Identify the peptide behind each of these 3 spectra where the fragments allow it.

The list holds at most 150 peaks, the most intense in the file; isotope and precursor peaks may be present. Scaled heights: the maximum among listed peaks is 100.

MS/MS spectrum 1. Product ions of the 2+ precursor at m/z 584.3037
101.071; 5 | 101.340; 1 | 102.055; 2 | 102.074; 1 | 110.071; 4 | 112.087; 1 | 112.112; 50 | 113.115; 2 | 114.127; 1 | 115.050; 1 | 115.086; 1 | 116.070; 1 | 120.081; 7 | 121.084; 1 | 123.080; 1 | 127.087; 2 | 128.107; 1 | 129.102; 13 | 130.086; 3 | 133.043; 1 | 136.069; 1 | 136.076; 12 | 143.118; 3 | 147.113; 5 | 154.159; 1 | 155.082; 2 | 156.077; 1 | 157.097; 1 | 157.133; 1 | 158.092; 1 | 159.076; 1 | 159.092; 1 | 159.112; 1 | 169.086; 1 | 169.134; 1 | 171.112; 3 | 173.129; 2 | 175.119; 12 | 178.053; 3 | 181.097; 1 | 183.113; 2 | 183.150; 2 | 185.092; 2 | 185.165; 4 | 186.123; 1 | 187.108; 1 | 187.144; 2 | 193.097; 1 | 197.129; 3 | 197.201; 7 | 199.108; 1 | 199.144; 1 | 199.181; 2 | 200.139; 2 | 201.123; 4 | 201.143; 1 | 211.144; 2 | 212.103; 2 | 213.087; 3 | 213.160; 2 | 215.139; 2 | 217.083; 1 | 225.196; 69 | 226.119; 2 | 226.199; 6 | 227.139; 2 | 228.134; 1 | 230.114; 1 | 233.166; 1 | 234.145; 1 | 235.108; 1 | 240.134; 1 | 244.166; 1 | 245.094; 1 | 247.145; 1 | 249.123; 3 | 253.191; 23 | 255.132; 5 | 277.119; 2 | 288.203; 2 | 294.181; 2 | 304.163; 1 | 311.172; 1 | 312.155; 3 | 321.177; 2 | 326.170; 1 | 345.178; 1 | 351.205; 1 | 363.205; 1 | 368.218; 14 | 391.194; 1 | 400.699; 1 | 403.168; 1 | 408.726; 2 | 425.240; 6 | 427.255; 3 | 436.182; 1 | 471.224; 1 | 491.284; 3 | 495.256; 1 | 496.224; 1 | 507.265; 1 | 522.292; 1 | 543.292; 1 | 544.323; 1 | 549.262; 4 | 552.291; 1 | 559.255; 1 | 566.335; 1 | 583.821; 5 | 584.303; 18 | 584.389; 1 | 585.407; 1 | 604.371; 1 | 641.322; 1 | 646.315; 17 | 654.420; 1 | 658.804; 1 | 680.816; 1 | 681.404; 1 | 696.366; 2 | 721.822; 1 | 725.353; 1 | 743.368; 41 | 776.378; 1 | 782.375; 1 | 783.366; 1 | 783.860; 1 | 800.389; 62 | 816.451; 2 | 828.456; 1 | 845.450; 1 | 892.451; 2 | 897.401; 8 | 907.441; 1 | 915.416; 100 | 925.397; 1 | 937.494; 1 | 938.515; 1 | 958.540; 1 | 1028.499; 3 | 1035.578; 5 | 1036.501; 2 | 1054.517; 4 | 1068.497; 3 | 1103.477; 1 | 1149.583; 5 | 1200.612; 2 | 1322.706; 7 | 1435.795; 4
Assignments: [(175.119, "y1+"), (304.163, "y2+"), (391.194, "y3+"), (549.262, "y5+"), (646.315, "y6+"), (743.368, "y7+"), (800.389, "y8+"), (400.699, "y8++"), (915.416, "y9+"), (1028.499, "y10+"), (253.191, "b2+"), (368.218, "b3+"), (425.240, "b4+"), (522.292, "b5+"), (158.092, "y1-NH3+"), (725.353, "y7-H2O+"), (782.375, "y8-H2O+"), (783.366, "y8-NH3+"), (897.401, "y9-H2O+"), (112.112, "a1+"), (225.196, "a2+"), (584.303, "precursor++"), (127.087, "int. GP-CO"), (155.082, "int. GP"), (159.076, "int. GT"), (217.083, "int. SE"), (102.055, "Imm-E"), (112.087, "Imm-R-NH3"), (113.115, "a1+ 13C"), (226.199, "a2+ 13C")]
Best hit: [Delta:H(2)C(2)]-ILDGPPGTSER
Conf.: 70%

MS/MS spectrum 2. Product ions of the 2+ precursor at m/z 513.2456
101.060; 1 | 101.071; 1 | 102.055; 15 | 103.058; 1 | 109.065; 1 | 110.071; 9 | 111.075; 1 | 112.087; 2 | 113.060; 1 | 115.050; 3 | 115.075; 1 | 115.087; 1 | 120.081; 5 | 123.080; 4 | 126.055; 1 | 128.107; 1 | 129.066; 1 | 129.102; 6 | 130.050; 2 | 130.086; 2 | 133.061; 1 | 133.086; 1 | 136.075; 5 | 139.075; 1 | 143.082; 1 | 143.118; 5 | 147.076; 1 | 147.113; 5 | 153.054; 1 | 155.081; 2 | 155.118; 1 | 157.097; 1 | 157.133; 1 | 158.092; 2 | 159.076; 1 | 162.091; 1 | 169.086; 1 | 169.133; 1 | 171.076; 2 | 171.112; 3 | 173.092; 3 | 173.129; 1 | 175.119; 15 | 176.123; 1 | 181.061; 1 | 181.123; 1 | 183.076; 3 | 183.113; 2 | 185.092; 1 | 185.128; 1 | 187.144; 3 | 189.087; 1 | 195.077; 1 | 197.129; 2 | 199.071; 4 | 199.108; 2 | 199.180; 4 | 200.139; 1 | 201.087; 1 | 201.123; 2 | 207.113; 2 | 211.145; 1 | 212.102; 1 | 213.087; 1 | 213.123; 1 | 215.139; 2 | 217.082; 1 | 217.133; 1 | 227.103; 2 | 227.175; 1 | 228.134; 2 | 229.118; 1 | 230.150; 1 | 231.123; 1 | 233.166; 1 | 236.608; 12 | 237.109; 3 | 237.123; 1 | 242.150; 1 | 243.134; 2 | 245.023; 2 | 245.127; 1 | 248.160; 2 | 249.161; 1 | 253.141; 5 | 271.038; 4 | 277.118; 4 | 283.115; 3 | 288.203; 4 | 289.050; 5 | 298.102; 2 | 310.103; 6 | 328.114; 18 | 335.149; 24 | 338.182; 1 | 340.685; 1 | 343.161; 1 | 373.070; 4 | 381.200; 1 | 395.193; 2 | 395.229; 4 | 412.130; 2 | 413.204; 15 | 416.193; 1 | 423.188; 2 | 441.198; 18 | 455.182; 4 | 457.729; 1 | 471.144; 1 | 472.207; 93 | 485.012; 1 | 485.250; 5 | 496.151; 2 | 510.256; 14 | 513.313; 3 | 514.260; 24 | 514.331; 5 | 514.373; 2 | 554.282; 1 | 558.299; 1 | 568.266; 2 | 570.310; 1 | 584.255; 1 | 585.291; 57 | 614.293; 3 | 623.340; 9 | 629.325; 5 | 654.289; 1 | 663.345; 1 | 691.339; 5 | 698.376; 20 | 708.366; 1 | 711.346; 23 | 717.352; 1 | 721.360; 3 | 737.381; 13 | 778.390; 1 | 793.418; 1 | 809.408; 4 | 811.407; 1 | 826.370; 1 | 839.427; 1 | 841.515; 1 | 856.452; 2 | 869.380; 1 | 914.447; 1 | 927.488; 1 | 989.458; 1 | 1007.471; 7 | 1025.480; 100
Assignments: [(175.119, "y1+"), (335.149, "y2+"), (472.207, "y3+"), (585.291, "y4+"), (698.376, "y5+"), (199.071, "b2+"), (328.114, "b3+"), (441.198, "b4+"), (554.282, "b5+"), (691.339, "b6+"), (158.092, "y1-NH3+"), (455.182, "y3-NH3+"), (568.266, "y4-NH3+"), (809.408, "y6-H2O+"), (181.061, "b2-H2O+"), (310.103, "b3-H2O+"), (423.188, "b4-H2O+"), (102.055, "a1+"), (171.076, "a2+"), (413.204, "a4+"), (663.345, "a6+"), (1025.480, "precursor+"), (199.180, "int. LI-CO"), (215.139, "int. EL-CO"), (227.175, "int. LI"), (243.134, "int. EL"), (110.071, "Imm-H"), (112.087, "Imm-R-NH3"), (103.058, "a1+ 13C"), (111.075, "Imm-H 13C"), (176.123, "y1+ 13C")]
Best hit: ES[Dehydrated]ELIHC[Carbamidomethyl]R
Conf.: 50%
Close rivals: E[Dehydrated]SELIHC[Carbamidomethyl]R 20%; ESE[Dehydrated]LIHC[Carbamidomethyl]R 15%
Too few site-determining ions to place the modification firmly.

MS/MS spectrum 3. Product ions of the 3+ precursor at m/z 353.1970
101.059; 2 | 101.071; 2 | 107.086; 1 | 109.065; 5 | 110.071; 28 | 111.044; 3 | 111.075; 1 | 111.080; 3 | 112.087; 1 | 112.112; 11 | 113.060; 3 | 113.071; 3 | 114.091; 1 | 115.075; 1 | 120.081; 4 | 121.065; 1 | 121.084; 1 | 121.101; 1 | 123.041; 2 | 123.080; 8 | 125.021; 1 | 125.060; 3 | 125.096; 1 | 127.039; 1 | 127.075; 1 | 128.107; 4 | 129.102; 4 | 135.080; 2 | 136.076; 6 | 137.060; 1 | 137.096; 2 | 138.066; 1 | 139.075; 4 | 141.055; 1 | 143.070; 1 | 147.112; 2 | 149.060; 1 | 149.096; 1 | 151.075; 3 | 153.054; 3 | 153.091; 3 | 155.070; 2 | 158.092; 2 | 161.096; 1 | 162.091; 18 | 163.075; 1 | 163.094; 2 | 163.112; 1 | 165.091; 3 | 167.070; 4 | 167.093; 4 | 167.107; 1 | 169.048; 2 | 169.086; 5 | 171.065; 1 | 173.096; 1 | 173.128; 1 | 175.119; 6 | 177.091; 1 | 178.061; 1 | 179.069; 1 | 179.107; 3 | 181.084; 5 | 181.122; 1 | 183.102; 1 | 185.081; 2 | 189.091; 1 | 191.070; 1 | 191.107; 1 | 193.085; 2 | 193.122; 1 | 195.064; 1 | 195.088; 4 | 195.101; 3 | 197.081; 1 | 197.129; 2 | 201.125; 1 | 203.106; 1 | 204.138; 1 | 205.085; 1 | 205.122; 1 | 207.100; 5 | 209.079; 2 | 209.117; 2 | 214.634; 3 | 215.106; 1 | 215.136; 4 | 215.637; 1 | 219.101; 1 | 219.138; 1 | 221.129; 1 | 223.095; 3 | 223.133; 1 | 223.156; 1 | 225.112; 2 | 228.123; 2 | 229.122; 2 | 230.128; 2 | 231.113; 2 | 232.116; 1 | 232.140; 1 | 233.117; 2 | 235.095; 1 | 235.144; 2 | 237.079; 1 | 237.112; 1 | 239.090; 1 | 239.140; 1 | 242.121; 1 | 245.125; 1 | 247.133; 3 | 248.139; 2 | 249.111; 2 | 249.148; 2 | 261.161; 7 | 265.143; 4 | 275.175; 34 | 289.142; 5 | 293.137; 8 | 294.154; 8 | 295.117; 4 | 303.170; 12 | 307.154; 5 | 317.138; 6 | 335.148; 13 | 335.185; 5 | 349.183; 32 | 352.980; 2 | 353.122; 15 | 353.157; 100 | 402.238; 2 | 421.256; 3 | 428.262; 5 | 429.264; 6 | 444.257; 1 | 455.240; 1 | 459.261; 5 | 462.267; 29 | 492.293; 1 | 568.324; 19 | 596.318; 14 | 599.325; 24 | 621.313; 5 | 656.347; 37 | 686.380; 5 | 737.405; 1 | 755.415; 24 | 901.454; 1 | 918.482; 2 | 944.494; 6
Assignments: [(175.119, "y1+"), (349.183, "y3+"), (462.267, "y4+"), (599.325, "y5+"), (656.347, "y6+"), (755.415, "y7+"), (918.482, "y8+"), (303.170, "b2+"), (402.238, "b3+"), (459.261, "b4+"), (596.318, "b5+"), (158.092, "y1-NH3+"), (245.125, "y2-NH3+"), (444.257, "y4-H2O+"), (737.405, "y7-H2O+"), (901.454, "y8-NH3+"), (112.112, "a1+"), (275.175, "a2+"), (568.324, "a5+"), (167.093, "int. GH-CO"), (173.128, "int. LS-CO"), (195.088, "int. GH"), (201.125, "int. LS"), (294.154, "int. VGH"), (110.071, "Imm-H"), (112.087, "Imm-R-NH3"), (136.076, "Imm-Y"), (111.075, "Imm-H 13C")]
Best hit: [Delta:H(2)C(2)]-LYVGHLSSR
Conf.: 85%
Modifications: an acetaldehyde adduct on the N-terminus
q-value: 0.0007

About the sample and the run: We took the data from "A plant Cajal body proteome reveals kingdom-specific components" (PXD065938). Species: Nicotiana benthamiana. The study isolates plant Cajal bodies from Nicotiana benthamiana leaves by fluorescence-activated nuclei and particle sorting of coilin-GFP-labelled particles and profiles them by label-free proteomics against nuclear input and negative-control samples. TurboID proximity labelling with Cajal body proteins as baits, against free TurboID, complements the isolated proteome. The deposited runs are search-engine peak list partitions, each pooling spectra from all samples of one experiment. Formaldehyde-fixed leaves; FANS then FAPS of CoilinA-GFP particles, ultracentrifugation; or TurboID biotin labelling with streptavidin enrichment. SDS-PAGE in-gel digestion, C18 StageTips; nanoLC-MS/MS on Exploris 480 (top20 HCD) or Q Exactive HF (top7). Digestion: trypsin. Charge deconvolution was applied to those fragments whose charge was readable.